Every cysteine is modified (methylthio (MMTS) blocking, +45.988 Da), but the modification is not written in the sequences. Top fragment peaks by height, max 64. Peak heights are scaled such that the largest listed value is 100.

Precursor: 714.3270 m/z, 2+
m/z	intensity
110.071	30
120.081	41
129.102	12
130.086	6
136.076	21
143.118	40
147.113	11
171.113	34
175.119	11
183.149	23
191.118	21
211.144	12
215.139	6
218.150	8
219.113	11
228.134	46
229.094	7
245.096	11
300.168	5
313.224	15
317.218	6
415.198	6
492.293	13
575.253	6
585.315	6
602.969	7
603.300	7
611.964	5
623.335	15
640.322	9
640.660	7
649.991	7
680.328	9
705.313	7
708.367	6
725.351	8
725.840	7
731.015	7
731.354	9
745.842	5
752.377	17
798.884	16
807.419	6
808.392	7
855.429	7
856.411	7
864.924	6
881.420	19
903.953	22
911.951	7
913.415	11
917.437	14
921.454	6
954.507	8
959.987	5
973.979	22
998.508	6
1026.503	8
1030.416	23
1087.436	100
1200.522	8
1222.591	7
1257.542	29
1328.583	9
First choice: VAGLGCEEMGFLR (99%)
Chemical formula: C60H98N16O18S3; Calculated mass: 1426.6407 Da; Precursor error: -0.9 ppm; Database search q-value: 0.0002; Observed mass: 1426.639 Da
Peak identities: 120.081 = imm F | 143.118 = a2 | 171.113 = b2 | 175.119 = y1 | 228.134 = b3 | 492.293 = y4 | 623.335 = y5 | 752.377 = y6 | 881.420 = y7 | 1030.416 = y8 | 1087.436 = y9 | 1200.522 = y10 | 1257.542 = y11 | 1328.583 = y12

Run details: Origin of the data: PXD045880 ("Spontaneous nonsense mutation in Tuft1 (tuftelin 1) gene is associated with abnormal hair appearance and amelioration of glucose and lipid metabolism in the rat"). Sample from Rattus norvegicus. Sample conditions: strain: BXH6 recombinant inbred; material: liver; genotype: wild type. Cleaved with trypsin. The measurements used Orbitrap Exploris 480 as the mass spectrometer and HCD for fragmentation.